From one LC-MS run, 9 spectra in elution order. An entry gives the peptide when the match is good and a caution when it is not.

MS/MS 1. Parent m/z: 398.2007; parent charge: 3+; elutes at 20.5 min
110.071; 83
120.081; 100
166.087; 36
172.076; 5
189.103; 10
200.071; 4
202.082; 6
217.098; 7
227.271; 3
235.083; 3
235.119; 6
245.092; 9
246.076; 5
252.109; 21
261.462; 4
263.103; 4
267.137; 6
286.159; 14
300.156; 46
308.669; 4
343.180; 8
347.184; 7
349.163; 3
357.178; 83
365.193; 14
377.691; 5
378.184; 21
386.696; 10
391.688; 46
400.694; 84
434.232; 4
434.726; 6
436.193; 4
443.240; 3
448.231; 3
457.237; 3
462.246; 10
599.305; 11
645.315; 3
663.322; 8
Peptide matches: {"HNLPHNSLNF": 0.99}
Annotation:
110.071; 83 Imm-H
120.081; 100 Imm-F
166.087; 36 y1
172.076; 5 ?
189.103; 10 ?
200.071; 4 ?
202.082; 6 int(NS)
217.098; 7 ?
227.271; 3 ?
235.083; 3 b2-NH3
235.119; 6 int(PH)
245.092; 9 ?
246.076; 5 ?
252.109; 21 b2
261.462; 4 ?
263.103; 4 y2-NH3
267.137; 6 ?
286.159; 14 ?
300.156; 46 b5++
308.669; 4 ?
343.180; 8 ?
347.184; 7 b3-H2O
349.163; 3 int(PHN)
357.178; 83 b6++
365.193; 14 b3
377.691; 5 ?
378.184; 21 ?
386.696; 10 ?
391.688; 46 b7-H2O++
400.694; 84 b7++
434.232; 4 ?
434.726; 6 ?
436.193; 4 int(PHNS)
443.240; 3 ?
448.231; 3 b8-H2O++
457.237; 3 b8++
462.246; 10 b4
599.305; 11 b5
645.315; 3 ?
663.322; 8 int(PHNSLN)

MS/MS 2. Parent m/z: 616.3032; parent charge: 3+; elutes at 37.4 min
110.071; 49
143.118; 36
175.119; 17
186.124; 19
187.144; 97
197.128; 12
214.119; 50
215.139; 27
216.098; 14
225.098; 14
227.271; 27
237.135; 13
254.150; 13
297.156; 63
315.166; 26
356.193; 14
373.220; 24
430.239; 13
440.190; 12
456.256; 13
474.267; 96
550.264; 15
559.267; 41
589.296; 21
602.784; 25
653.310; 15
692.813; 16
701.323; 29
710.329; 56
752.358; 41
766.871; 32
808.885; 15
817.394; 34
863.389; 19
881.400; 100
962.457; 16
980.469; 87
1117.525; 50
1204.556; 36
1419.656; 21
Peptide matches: {"(+43.01)-GITINTSHVEYDTPTR": 0.85}
Annotation:
110.071; 49 Imm-H
143.118; 36 ?
175.119; 17 y1
186.124; 19 a2
187.144; 97 int(IT-CO)
197.128; 12 int(IT-H2O)
214.119; 50 b2
215.139; 27 int(IT)
216.098; 14 int(NT)
225.098; 14 int(SH)
227.271; 27 ?
237.135; 13 int(HV)
254.150; 13 ?
297.156; 63 b3-H2O
315.166; 26 b3
356.193; 14 y3-NH3
373.220; 24 y3
430.239; 13 ?
440.190; 12 int(NTSH)
456.256; 13 y4-H2O
474.267; 96 y4
550.264; 15 y9-H2O++
559.267; 41 y9++
589.296; 21 y5
602.784; 25 y10++
653.310; 15 y11++
692.813; 16 ?
701.323; 29 y12-H2O++
710.329; 56 y12++
752.358; 41 y6
766.871; 32 y13++
808.885; 15 y14-NH3++
817.394; 34 y14++
863.389; 19 y7-H2O
881.400; 100 y7
962.457; 16 y8-H2O
980.469; 87 y8
1117.525; 50 y9
1204.556; 36 y10
1419.656; 21 y12

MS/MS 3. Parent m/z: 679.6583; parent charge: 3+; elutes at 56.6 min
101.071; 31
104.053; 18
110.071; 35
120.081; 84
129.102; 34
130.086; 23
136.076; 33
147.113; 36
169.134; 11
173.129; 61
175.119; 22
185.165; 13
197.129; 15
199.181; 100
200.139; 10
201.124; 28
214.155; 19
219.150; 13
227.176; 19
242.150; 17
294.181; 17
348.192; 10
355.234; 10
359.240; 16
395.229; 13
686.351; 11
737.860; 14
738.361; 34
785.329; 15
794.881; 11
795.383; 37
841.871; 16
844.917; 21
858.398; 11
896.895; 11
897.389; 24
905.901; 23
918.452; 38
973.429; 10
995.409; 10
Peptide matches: {"LIQLMNETVDGDYQTFK with a sodium ion in place of a proton (+21.982 Da); the site is not settled": 0.90}
Annotation:
101.071; 31 Imm-Q
104.053; 18 Imm-M
110.071; 35 ?
120.081; 84 Imm-F
129.102; 34 y1-H2O
130.086; 23 y1-NH3
136.076; 33 Imm-Y
147.113; 36 y1
169.134; 11 ?
173.129; 61 int(TV-CO)
175.119; 22 ?
185.165; 13 ?
197.129; 15 ?
199.181; 100 a2
200.139; 10 ?
201.124; 28 int(TV)
214.155; 19 int(IQ-CO)
219.150; 13 ?
227.176; 19 b2
242.150; 17 int(IQ)
294.181; 17 y2
348.192; 10 ?
355.234; 10 b3
359.240; 16 ?
395.229; 13 y3
686.351; 11 y5
737.860; 14 ?
738.361; 34 ?
785.329; 15 y13++
794.881; 11 ?
795.383; 37 ?
841.871; 16 y14++
844.917; 21 ?
858.398; 11 y7
896.895; 11 y15-H2O++
897.389; 24 y15-NH3++
905.901; 23 y15++
918.452; 38 ?
973.429; 10 ?
995.409; 10 y8

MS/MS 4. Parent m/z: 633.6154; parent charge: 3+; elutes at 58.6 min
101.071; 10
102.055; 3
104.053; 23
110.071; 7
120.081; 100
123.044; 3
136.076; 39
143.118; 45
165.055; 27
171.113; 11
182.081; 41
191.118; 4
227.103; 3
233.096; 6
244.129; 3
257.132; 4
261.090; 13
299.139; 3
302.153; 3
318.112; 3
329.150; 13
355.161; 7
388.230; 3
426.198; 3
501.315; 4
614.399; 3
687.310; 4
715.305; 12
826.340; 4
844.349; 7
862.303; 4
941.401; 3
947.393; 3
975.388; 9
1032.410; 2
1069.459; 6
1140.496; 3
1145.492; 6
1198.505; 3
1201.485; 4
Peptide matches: {"GIMEGEYDHLPEQAFY": 0.90}
Annotation:
101.071; 10 Imm-Q
102.055; 3 Imm-E
104.053; 23 Imm-M
110.071; 7 Imm-H
120.081; 100 Imm-F
123.044; 3 ?
136.076; 39 Imm-Y
143.118; 45 a2
165.055; 27 ?
171.113; 11 b2
182.081; 41 y1
191.118; 4 ?
227.103; 3 int(PE)
233.096; 6 int(ME-CO)
244.129; 3 ?
257.132; 4 ?
261.090; 13 int(ME)
299.139; 3 ?
302.153; 3 b3
318.112; 3 int(MEG)
329.150; 13 y2
355.161; 7 int(PEQ)
388.230; 3 ?
426.198; 3 int(PEQA)
501.315; 4 ?
614.399; 3 ?
687.310; 4 ?
715.305; 12 ?
826.340; 4 ?
844.349; 7 ?
862.303; 4 ?
941.401; 3 ?
947.393; 3 ?
975.388; 9 ?
1032.410; 2 b9
1069.459; 6 ?
1140.496; 3 ?
1145.492; 6 b10
1198.505; 3 ?
1201.485; 4 ?

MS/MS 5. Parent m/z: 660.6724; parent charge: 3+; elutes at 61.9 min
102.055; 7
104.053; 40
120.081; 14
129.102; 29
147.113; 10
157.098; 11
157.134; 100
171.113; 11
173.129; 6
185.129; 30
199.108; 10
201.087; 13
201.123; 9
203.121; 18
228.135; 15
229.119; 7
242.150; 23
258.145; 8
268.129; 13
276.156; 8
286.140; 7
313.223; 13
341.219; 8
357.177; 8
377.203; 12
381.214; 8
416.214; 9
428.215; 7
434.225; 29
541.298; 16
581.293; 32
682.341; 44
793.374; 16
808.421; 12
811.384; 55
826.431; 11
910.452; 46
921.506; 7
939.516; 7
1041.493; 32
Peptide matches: {"AIGVAEPTSIMVETFGTEK": 0.99}
Annotation:
102.055; 7 Imm-E
104.053; 40 Imm-M
120.081; 14 Imm-F
129.102; 29 y1-H2O
147.113; 10 y1
157.098; 11 int(GV)
157.134; 100 a2
171.113; 11 int(IG)
173.129; 6 int(SI-CO)
185.129; 30 b2
199.108; 10 int(PT)
201.087; 13 int(AE)
201.123; 9 int(SI)
203.121; 18 ?
228.135; 15 int(GVA)
229.119; 7 int(VE)
242.150; 23 b3
258.145; 8 y2-H2O
268.129; 13 int(PTS-H2O)
276.156; 8 y2
286.140; 7 int(PTS)
313.223; 13 a4
341.219; 8 b4
357.177; 8 int(GVAE)
377.203; 12 y3
381.214; 8 ?
416.214; 9 y4-H2O
428.215; 7 ?
434.225; 29 y4
541.298; 16 b6
581.293; 32 y5
682.341; 44 y6
793.374; 16 y7-H2O
808.421; 12 b9-H2O
811.384; 55 y7
826.431; 11 b9
910.452; 46 y8
921.506; 7 b10-H2O
939.516; 7 b10
1041.493; 32 y9

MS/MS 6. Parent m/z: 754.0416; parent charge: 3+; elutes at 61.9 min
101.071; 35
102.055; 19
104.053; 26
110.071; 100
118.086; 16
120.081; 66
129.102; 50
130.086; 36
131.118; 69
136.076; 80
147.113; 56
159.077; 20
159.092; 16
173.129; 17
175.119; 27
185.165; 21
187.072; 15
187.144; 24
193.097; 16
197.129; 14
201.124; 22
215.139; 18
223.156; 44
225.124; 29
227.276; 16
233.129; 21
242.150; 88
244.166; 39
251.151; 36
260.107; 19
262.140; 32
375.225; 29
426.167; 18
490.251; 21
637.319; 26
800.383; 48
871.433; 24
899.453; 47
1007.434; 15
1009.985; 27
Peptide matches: no confident match

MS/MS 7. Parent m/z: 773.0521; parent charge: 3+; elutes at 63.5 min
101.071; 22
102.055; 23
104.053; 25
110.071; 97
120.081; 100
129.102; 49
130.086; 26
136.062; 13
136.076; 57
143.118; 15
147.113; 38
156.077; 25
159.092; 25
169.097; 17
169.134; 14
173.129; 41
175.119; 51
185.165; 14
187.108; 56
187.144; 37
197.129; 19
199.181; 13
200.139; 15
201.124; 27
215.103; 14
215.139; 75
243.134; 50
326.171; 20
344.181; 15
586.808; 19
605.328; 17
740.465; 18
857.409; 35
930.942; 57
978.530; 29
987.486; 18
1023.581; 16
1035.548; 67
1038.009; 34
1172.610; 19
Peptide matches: {"IETLFTN(-17.03)DLDHGPYISETLR": 0.35}
Annotation:
101.071; 22 ?
102.055; 23 Imm-E
104.053; 25 ?
110.071; 97 Imm-H
120.081; 100 Imm-F
129.102; 49 ?
130.086; 26 ?
136.062; 13 ?
136.076; 57 Imm-Y
143.118; 15 ?
147.113; 38 ?
156.077; 25 ?
159.092; 25 ?
169.097; 17 ?
169.134; 14 ?
173.129; 41 int(IS-CO)
175.119; 51 y1
185.165; 14 ?
187.108; 56 ?
187.144; 37 ?
197.129; 19 ?
199.181; 13 ?
200.139; 15 ?
201.124; 27 int(IS)
215.103; 14 ?
215.139; 75 a2
243.134; 50 b2
326.171; 20 b3-H2O
344.181; 15 b3
586.808; 19 y10++
605.328; 17 y5
740.465; 18 ?
857.409; 35 y15++
930.942; 57 y16++
978.530; 29 y8
987.486; 18 y17++
1023.581; 16 ?
1035.548; 67 y9
1038.009; 34 y18++
1172.610; 19 y10

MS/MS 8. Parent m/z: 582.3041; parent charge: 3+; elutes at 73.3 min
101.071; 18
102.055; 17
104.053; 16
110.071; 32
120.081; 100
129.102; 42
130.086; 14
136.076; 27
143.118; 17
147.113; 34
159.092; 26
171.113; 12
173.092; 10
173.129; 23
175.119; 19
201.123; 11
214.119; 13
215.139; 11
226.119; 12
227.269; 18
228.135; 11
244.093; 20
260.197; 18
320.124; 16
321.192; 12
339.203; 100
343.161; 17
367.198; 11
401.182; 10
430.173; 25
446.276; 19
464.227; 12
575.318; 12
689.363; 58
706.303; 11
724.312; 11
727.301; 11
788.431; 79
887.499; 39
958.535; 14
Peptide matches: {"ID(-18.01)GVFGDTAVVNEWLK": 0.60, "IDGVFGDT(-18.01)AVVNEWLK": 0.15, "IDGVFGD(-18.01)TAVVNEWLK": 0.10}
Annotation (best match):
101.071; 18 ?
102.055; 17 Imm-E
104.053; 16 ?
110.071; 32 ?
120.081; 100 Imm-F
129.102; 42 y1-H2O
130.086; 14 y1-NH3
136.076; 27 ?
143.118; 17 int(AV-CO)
147.113; 34 y1
159.092; 26 Imm-W
171.113; 12 int(AV)
173.092; 10 int(TA)
173.129; 23 ?
175.119; 19 ?
201.123; 11 ?
214.119; 13 int(VN)
215.139; 11 ?
226.119; 12 ?
227.269; 18 ?
228.135; 11 ?
244.093; 20 int(NE)
260.197; 18 y2
320.124; 16 int(FGD)
321.192; 12 ?
339.203; 100 a4
343.161; 17 int(VNE)
367.198; 11 b4
401.182; 10 int(D(-18.01)GVF)
430.173; 25 int(NEW)
446.276; 19 y3
464.227; 12 ?
575.318; 12 y4
689.363; 58 y5
706.303; 11 ?
724.312; 11 ?
727.301; 11 ?
788.431; 79 y6
887.499; 39 y7
958.535; 14 y8

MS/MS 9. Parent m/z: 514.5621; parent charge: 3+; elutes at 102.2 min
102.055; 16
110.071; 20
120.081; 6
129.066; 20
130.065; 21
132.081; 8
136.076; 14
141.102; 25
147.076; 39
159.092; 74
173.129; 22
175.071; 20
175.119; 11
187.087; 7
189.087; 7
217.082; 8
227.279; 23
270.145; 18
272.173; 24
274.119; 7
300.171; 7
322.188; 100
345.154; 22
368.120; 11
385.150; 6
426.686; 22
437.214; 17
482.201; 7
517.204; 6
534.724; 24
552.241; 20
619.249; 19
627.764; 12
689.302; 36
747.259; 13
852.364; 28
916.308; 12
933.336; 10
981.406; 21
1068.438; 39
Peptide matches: {"SSLWSEYHDDFR": 0.99}
Annotation:
102.055; 16 Imm-E
110.071; 20 Imm-H
120.081; 6 Imm-F
129.066; 20 ?
130.065; 21 ?
132.081; 8 ?
136.076; 14 Imm-Y
141.102; 25 ?
147.076; 39 a2
159.092; 74 Imm-W
173.129; 22 ?
175.071; 20 b2
175.119; 11 y1
187.087; 7 ?
189.087; 7 int(SE-CO)
217.082; 8 int(SE)
227.279; 23 ?
270.145; 18 b3-H2O
272.173; 24 ?
274.119; 7 int(WS)
300.171; 7 int(LW)
322.188; 100 y2
345.154; 22 y5++
368.120; 11 int(HDD)
385.150; 6 ?
426.686; 22 y6++
437.214; 17 y3
482.201; 7 y7-H2O++
517.204; 6 int(SEYH)
534.724; 24 y8++
552.241; 20 y4
619.249; 19 y9-NH3++
627.764; 12 y9++
689.302; 36 y5
747.259; 13 ?
852.364; 28 y6
916.308; 12 ?
933.336; 10 ?
981.406; 21 y7
1068.438; 39 y8

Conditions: The protein sample was treated with trypsin for digestion. Fragmentation: HCD.